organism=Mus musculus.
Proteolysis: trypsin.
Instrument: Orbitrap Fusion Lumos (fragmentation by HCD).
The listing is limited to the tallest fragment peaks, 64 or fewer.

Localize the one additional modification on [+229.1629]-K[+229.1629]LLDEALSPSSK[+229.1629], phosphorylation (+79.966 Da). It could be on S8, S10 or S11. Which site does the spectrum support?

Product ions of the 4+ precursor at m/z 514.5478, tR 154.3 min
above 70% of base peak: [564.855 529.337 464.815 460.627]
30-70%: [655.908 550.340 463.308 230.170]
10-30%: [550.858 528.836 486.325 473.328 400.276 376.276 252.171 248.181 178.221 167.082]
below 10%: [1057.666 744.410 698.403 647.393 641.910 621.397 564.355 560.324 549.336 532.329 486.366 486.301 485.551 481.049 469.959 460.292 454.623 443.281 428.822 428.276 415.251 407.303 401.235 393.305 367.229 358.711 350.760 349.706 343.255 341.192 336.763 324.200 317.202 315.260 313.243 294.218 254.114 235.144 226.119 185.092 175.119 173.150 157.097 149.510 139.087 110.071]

The residue carrying it is S8: [+229.1629]-K[+229.1629]LLDEALS[+79.9663]PSSK[+229.1629]. ion(s): y4^2+ at 324.200, y3 at 550.340 and y4 at 647.393 | fits: S8 | does not fit: S10. The ions y4^2+ at 324.200, y2 at 463.308 and y3 at 550.340 fit S8 and not S11.

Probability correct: 99%
Peak labels:
m/z 157.10: int(PS-CO)
m/z 167.08: int(PS-H2O)
m/z 185.09: int(PS)
m/z 230.17: tag ion
m/z 294.22: b1^2+
m/z 324.20: y4^2+
m/z 350.76: b2^2+
m/z 358.71: y5-H3PO4^2+
m/z 376.28: y1
m/z 407.30: b3^2+
m/z 415.25: y6-H3PO4^2+
m/z 463.31: y2
m/z 464.82: b4^2+
m/z 529.34: b5^2+
m/z 532.33: y3-H2O
m/z 550.34: y3
m/z 564.86: b6^2+
m/z 621.40: b7^2+
m/z 647.39: y4
m/z 655.91: b8-H3PO4^2+
m/z 1057.67: b5